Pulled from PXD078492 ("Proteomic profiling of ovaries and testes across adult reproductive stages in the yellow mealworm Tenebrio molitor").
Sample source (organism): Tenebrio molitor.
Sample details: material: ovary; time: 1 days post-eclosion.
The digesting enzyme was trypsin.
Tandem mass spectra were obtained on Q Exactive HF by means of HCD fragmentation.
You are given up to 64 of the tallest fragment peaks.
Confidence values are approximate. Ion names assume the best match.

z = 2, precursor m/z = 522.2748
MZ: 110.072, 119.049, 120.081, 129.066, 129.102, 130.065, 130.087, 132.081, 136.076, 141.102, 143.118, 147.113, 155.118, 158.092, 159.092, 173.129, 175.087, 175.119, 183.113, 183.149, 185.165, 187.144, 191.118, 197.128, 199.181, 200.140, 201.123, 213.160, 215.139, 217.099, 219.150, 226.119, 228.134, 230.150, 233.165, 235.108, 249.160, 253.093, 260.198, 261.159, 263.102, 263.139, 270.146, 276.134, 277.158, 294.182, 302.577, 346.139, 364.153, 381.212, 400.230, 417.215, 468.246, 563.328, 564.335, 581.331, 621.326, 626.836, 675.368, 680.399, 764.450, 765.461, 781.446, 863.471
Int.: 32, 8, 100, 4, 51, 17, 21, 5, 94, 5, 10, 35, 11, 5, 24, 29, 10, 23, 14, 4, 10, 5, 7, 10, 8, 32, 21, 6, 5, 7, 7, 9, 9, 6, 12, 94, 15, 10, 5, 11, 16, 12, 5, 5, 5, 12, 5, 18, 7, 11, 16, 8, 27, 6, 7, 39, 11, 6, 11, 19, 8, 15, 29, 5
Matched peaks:
147.11: y1
294.18: y2
381.21: y3
468.25: y4
581.33: y5
680.40: y6
781.45: y7
263.10: b2
364.15: b3
129.10: y1-H2O
130.09: y1-NH3
277.16: y2-NH3
346.14: b3-H2O
235.11: a2
173.13: int. TV-CO
183.11: int. TV-H2O
185.17: int. VI-CO
201.12: int. TV
213.16: int. VI
120.08: F immonium
Top candidate: DFTVISSFK - 0.99
Modifications: none
Formula: C49H74N10O15
Matched intensity: 51%
Bond coverage: 7 of 8
Species: Tenebrio molitor
Residues whose order the peaks leave open: D1-F2